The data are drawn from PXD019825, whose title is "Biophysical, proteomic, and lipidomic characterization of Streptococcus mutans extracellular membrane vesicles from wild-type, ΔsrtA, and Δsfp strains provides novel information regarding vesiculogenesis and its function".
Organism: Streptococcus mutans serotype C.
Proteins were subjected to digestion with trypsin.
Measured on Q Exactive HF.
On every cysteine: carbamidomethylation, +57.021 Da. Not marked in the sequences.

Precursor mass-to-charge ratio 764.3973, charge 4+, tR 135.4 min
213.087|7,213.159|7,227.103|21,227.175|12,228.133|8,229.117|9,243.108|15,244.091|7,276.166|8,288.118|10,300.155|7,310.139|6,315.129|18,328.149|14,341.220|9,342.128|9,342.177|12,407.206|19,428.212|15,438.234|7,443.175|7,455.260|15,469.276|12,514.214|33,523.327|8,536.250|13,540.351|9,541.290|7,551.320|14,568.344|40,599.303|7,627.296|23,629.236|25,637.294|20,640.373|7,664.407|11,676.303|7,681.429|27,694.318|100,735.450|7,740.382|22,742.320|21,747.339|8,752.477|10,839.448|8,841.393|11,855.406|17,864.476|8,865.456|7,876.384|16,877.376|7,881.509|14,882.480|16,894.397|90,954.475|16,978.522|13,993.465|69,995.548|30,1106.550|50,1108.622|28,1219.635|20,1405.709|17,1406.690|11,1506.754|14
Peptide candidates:
* LLNQVIAENLVDPETGEILVEAGTEMTR: 0.99
Mods: none
Formula: C131H220N34O47S
Calculated mass: 3053.5591 Da
Precursor mass error: +0.3 ppm
Share of listed intensity explained: 79%
Cleavages seen: 18 of 27
Protein match: DNA-directed RNA polymerase subunit beta (rpoB, Q8DS46)
Measured neutral mass: 3053.560 Da
Order not fixed by the main ion series: A7-E8, L10-E14, G16-E17, E21-A22, T27-R28
Assigned peaks: internal DP = 213.09; internal VI = 213.16; internal PE = 227.10; b2 = 227.18; internal LN = 228.13; internal VE = 229.12; internal NQ = 243.11; internal EN = 244.09; y2 = 276.17; internal ETG = 288.12; internal GEI = 300.16; internal PET-18 = 310.14; internal AEN = 315.13; internal PET = 328.15; b3 = 341.22; internal DPE = 342.13; internal NQV = 342.18; y3 = 407.21; internal IAEN = 428.21; internal DPET = 443.18; internal LNQV = 455.26; b4 = 469.28; internal PETGE = 514.21; y4 = 536.25; a5 = 540.35; b5-17 = 551.32; b5 = 568.34; internal PETGEI = 627.30; y5 = 637.29; b6-17 = 664.41; y6-18 = 676.30; b6 = 681.43; y6 = 694.32; y7-18 = 747.34; b8-17 = 864.48; y8-18 = 876.38; y8-17 = 877.38; b8 = 881.51; y8 = 894.40; b9-17 = 978.52; y9 = 993.47; b9 = 995.55; y10 = 1106.55; y11 = 1219.64; y13 = 1405.71; y14 = 1506.75